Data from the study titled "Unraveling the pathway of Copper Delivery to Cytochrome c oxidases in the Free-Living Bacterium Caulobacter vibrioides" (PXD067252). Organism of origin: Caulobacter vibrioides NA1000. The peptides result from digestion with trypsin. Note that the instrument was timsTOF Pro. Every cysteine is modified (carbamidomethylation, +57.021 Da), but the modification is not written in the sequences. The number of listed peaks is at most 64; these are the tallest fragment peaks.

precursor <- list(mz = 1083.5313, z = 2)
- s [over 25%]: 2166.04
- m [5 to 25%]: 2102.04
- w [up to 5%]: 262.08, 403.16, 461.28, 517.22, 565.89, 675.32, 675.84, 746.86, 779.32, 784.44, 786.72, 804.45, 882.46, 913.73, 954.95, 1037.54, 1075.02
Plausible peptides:
* CELTGIGPM[Oxidation]VGHNVSHSNIK [toss-up]
Labelled peaks: 262.08: a_2+, 403.16: b_3+, 461.28: y_4+, 784.44: y_7+, 882.46: y_17++, 1075.02: prec-NH3++